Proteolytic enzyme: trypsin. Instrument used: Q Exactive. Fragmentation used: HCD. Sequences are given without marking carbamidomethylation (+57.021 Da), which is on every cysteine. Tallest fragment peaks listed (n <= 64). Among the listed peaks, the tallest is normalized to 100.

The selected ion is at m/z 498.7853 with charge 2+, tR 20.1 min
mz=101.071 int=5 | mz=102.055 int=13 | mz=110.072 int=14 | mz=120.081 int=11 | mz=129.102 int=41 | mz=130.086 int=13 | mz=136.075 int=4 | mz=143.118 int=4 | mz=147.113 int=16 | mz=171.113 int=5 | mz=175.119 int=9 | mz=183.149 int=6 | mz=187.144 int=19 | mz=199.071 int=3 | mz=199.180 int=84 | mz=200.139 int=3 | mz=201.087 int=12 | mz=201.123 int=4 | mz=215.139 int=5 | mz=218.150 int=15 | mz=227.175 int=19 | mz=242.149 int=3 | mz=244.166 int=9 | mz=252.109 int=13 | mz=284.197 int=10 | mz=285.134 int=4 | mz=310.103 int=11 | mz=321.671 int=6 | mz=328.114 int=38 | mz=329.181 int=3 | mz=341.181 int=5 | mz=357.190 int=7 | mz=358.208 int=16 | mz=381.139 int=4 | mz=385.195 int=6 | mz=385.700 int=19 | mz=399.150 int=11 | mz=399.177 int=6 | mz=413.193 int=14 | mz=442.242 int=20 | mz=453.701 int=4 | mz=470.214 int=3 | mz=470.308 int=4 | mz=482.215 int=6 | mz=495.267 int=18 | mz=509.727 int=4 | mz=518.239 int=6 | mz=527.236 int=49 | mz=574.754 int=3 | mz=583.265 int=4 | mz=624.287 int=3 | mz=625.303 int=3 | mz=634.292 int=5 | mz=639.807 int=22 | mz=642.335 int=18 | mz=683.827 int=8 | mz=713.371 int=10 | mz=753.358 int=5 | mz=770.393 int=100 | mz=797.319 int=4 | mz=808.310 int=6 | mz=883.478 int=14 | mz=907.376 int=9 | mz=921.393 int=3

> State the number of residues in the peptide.
It contains 9 residues.

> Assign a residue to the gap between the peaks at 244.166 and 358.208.
Measured gap 114.042 versus residue mass 114.043: a match to asparagine (N).

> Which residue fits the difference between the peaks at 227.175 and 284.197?
Between the peaks lies a gap of 57.022, matching glycine (G), for which the residue mass is 57.021.

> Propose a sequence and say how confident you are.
{"LLGAFHNPK": "99%"}

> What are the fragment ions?
y1+ at 147.113 | y2+ at 244.166 | y3+ at 358.208 | y4+ at 495.267 | y5+ at 642.335 | y5++ at 321.671 | y6+ at 713.371 | y6++ at 357.190 | y7+ at 770.393 | y7++ at 385.700 | y8+ at 883.478 | y8++ at 442.242 | b2+ at 227.175 | b3+ at 284.197 | y1-H2O+ at 129.102 | y1-NH3+ at 130.086 | y3-NH3+ at 341.181 | y5-NH3+ at 625.303 | a2+ at 199.180 | internal LG-CO at 143.118 | internal LG at 171.113 | internal LGA at 242.149 | internal HN at 252.109 | internal FH at 285.134 | internal FHN at 399.177 | internal GAFH at 413.193 | internal AFHN at 470.214 | imm. H at 110.072 | imm. F at 120.081

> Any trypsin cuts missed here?
Missed sites: 0.

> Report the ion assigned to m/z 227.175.
Peak m/z 227.175 -> b2+: the first 2 residues (LL), charge 1+.